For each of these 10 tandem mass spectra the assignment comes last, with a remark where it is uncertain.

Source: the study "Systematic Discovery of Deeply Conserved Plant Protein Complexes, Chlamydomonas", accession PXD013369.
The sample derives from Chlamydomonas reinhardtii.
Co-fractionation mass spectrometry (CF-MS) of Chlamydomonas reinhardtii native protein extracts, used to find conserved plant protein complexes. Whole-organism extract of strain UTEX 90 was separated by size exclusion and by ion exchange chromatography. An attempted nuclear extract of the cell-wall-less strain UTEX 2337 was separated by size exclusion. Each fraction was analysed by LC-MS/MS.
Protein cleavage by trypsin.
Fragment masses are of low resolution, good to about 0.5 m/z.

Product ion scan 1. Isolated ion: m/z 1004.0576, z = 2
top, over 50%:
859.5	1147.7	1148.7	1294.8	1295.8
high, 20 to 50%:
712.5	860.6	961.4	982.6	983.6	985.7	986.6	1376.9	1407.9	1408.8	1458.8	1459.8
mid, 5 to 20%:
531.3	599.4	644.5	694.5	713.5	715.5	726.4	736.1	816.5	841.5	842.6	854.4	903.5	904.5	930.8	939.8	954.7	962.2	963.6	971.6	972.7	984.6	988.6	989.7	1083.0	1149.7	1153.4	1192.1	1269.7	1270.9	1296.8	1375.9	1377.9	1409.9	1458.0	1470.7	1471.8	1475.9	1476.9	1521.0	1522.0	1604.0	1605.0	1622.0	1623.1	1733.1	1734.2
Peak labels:
- 531.3: y4
- 644.5: y5 +L
- 715.5: y6 +A
- 816.5: y7 +T
- 903.5: y8 +S
- 1147.7: y10 +FP
- 1294.8: y11 +F
- 1407.9: y12 +L
- 1521.0: y13 +L
- 1622.0: y14 +T
- 939.8: y16^2+ +QQ
- 599.4: b5
- 712.5: b6 +L
- 859.5: b7 +F
- 1475.9: b13
- 1604.0: b14 +Q
- 694.5: b6-H2O
- 841.5: b7-H2O
- 842.6: b7-NH3
- 988.6: b8-H2O
- 930.8: b16^2+ or y16-H2O^2+
- 713.5: b6 M+1
- 860.6: b7 M+1
- 1148.7: y10 M+1
- 1295.8: y11 M+1
- 1408.8: y12 M+1
- 1476.9: b13 M+1
- 1522.0: y13 M+1
Putative IDs:
1) KQQTLLFFPSTALQQQK picked at isotope +1	0.99

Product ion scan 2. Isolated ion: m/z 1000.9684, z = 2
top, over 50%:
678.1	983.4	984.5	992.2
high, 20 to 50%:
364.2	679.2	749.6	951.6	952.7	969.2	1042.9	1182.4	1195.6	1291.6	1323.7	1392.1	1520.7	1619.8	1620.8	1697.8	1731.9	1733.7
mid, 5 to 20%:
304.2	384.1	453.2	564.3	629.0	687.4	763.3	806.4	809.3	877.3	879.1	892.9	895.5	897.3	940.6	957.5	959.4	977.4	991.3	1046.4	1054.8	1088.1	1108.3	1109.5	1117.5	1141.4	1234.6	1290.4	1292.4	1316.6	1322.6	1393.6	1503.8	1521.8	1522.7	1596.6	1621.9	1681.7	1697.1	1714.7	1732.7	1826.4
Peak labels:
- 304.2: y2 +ER
- 678.1: y6
- 806.4: y7 +Q
- 1290.4: y12
- 1392.1: y13 +T
- 1731.9: y16 +LVQ
- 895.5: b8
- 1322.6: b12
- 364.2: b3-H2O
- 749.6: b7-H2O
- 453.2: a4
- 877.3: y8 or b8-H2O
- 679.2: y6 M+1
Putative IDs:
1) HMLVQTGQNNAQGTTDER picked at isotope +1	0.80
2) HMLVQTGQN(+0.98)NAQGTTDER	0.15
A deamidated peptide is hard to tell from a heavier isotope of the unmodified one.

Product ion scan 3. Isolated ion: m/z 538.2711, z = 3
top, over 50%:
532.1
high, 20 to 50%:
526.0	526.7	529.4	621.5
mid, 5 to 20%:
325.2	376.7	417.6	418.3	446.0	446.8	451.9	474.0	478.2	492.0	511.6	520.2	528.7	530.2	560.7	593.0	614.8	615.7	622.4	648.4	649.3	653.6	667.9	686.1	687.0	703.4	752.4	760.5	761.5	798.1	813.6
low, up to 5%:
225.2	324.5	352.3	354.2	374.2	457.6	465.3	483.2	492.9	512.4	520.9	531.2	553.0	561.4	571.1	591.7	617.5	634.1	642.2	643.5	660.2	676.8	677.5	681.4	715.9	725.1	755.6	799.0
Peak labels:
- 478.2: y4
- 703.4: y6 +PQ
- 760.5: y7 +G
- 474.0: y8^2+ +W
- 621.5: y11^2+ +GTH
- 686.1: y12^2+ +E
- 529.4: b5
- 648.4: b6-H2O
- 532.1: precursor-H2O^3+
- 761.5: y7 M+1
Putative IDs:
1) QLEGTHWGPQLMSK picked at isotope +1	0.99

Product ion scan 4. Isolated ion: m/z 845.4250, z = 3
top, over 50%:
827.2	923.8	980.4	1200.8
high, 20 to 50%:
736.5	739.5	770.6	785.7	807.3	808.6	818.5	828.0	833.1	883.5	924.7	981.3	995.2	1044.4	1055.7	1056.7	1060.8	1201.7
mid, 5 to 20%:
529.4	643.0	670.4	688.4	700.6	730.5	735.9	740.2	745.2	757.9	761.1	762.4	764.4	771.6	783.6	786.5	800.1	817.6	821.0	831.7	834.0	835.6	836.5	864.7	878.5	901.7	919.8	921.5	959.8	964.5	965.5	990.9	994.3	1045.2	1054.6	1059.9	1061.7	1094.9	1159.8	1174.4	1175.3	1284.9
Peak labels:
- 817.6: y6
- 1284.9: y11
- 643.0: y11^2+
- 700.6: y12^2+ +D
- 735.9: y13^2+ +A
- 785.7: y14^2+ +V
- 923.8: y16^2+ +FE
- 980.4: y17^2+ +L
- 1044.4: y18^2+ +Q
- 1094.9: y19^2+ +T
- 688.4: b6
- 964.5: b8 +FE
- 730.5: b13^2+
- 990.9: b18^2+
- 670.4: b6-H2O
- 965.5: b8 M+1
Putative IDs:
1) TDETQLFEVADPIGTVTYQHLR picked at isotope +1	0.90

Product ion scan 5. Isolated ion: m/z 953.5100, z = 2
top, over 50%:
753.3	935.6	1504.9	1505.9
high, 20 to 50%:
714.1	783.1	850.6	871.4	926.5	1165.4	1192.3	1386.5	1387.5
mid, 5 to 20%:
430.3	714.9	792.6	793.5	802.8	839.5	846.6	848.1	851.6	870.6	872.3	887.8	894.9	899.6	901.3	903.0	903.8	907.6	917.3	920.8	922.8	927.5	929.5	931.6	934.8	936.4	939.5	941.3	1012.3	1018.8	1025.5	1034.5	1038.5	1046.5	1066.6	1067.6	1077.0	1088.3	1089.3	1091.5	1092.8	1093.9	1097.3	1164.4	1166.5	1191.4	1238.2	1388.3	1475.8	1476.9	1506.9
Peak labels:
- 430.3: y4
- 850.6: y7 +PWH
- 1066.6: y9 +DT
- 1504.9: y13
- 753.3: y13^2+
- 839.5: b8
- 1475.8: b13
- 851.6: y7 M+1
- 1067.6: y9 M+1
- 1476.9: b13 M+1
Putative IDs:
1) STIVPELVDTPWHPSVK picked at isotope +1	0.45

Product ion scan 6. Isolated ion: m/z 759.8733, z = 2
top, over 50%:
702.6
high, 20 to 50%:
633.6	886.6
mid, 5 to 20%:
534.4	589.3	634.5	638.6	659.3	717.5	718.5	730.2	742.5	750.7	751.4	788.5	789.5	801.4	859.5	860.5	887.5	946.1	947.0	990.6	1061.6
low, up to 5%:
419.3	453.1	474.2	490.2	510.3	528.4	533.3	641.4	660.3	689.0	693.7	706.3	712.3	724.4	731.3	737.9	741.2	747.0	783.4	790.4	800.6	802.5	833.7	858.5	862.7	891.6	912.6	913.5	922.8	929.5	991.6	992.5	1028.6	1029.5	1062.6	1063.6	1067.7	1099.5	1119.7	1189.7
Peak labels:
- 419.3: y4
- 589.3: y6 +VA
- 717.5: y8 +GA
- 788.5: y9 +A
- 859.5: y10 +A
- 990.6: y11 +M
- 1061.6: y12 +A
- 1189.7: y14 +GA
- 528.4: b7
- 659.3: b8 +M
- 730.2: b9 +A
- 801.4: b10 +A
- 858.5: b11 +G
- 929.5: b12 +A
- 1028.6: b13 +V
- 1099.5: b14 +A
- 510.3: b7-H2O
- 641.4: b8-H2O
- 712.3: b9-H2O
- 783.4: b10-H2O
- 750.7: precursor-H2O^2+
- 718.5: y8 M+1
- 731.3: b9 M+1
- 789.5: y9 M+1
- 802.5: b10 M+1
- 860.5: y10 M+1
- 991.6: y11 M+1
- 1029.5: b13 M+1
- 1062.6: y12 M+1
Putative IDs:
1) AAGEGAAMAAGAVANASK picked at isotope +1	0.99

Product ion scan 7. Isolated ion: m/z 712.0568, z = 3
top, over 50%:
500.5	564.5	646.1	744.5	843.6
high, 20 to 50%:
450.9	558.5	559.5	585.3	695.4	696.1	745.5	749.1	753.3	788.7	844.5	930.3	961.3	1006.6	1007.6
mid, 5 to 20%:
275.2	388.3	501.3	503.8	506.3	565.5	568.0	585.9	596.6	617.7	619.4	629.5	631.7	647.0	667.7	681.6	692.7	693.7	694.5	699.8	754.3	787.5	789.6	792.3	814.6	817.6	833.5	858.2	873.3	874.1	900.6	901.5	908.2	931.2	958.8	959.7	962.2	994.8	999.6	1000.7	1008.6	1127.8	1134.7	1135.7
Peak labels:
- 275.2: y3 +GAK
- 388.3: y4 +L
- 558.5: y6 +GL
- 629.5: y7 +A
- 744.5: y8 +D
- 843.6: y9 +V
- 1006.6: y10 +Y
- 503.8: y10^2+
- 1134.7: y11 +Q
- 568.0: y11^2+
- 617.7: y12^2+ +V
- 787.5: b6
- 900.6: b7 +L
- 450.9: b7^2+
- 999.6: b8 +V
- 500.5: b8^2+
- 1127.8: b9 +Q
- 564.5: b9^2+
- 646.1: b10^2+ +Y
- 695.4: b11^2+ +V
- 788.7: b13^2+ +DA
- 930.3: b16^2+ +GLL
- 958.8: b17^2+ +G
- 745.5: y8 M+1
- 844.5: y9 M+1
- 901.5: b7 M+1
- 1007.6: y10 M+1
- 1135.7: y11 M+1
Putative IDs:
1) YRPC(+57.02)PLLVQYVDAGLLGAK picked at isotope +1	0.99

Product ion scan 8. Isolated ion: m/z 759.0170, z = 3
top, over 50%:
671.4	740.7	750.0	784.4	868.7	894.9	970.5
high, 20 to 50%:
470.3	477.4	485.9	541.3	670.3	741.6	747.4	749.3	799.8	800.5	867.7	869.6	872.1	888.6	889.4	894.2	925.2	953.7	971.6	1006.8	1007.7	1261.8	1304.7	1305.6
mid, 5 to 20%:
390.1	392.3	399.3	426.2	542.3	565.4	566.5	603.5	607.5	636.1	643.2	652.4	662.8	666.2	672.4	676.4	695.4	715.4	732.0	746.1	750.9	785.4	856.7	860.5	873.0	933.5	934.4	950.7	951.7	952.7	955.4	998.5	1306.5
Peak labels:
- 399.3: y3 +SHR
- 470.3: y4 +A
- 541.3: y5 +A
- 670.3: y6 +E
- 784.4: y7 +N
- 970.5: y8 +W
- 485.9: y8^2+
- 607.5: y11^2+ +SGV
- 671.4: y12^2+ +Q
- 868.7: y15^2+ +HAW
- 925.2: y16^2+ +L
- 1006.8: y17^2+ +Y
- 715.4: y18^3+ +M
- 426.2: b3 +MMY
- 676.4: b5 +LH
- 747.4: b6 +A
- 933.5: b7 +W
- 603.5: b10^2+ +QSG
- 1304.7: b11 +V
- 746.1: b12^2+ +W
- 867.7: b14^2+ +NE
- 652.4: y6-H2O
- 894.2: b15-H2O^2+
- 542.3: y5 M+1
- 785.4: y7 M+1
- 971.6: y8 M+1
- 1305.6: b11 M+1
Putative IDs:
1) MMYLHAWQSGVWNEAASHR picked at isotope +1	0.99

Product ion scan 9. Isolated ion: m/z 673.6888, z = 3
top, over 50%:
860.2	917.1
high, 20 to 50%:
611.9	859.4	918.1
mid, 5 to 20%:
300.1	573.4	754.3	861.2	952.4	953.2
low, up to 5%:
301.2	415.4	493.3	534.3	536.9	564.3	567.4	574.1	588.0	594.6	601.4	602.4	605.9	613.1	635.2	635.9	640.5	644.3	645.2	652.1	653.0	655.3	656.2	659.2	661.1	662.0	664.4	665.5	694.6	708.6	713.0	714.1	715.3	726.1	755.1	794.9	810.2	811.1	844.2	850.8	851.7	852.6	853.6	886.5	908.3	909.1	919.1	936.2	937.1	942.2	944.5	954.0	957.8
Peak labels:
- 859.4: y15^2+
- 573.4: y15^3+
- 952.4: y17^2+ +AD
- 300.1: b3 +LAD
Putative IDs:
1) LADPLGYVDKDDLFHAVK picked at isotope +3	0.99

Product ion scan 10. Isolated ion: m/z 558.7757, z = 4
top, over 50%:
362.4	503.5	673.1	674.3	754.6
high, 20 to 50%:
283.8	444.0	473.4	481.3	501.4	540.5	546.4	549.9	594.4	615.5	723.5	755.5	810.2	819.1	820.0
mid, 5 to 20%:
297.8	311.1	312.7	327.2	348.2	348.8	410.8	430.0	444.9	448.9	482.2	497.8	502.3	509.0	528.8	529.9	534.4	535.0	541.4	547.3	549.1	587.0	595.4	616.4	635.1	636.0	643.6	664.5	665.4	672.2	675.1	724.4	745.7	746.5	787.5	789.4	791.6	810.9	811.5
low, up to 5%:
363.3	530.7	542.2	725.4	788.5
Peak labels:
- 473.4: y7^2+
- 529.9: y8^2+ +L
- 615.5: y10^2+ +NG
- 673.1: y11^2+ +D
- 754.6: y12^2+ +Y
- 503.5: y12^3+
- 819.1: y13^2+ +E
- 327.2: b3 +ARV
- 481.3: b5 +PG
- 594.4: b6 +I
- 297.8: b6^2+
- 723.5: b7 +E
- 362.4: b7^2+
- 444.0: b8^2+ +Y
- 501.4: b9^2+ +D
- 587.0: b11^2+ +NG
- 643.6: b12^2+ or b17^3+
- 482.2: b5 M+1
- 595.4: b6 M+1
- 724.4: b7 M+1
Putative IDs:
1) ARVPGIEYDNGLNNNYHQR picked at isotope +2	0.90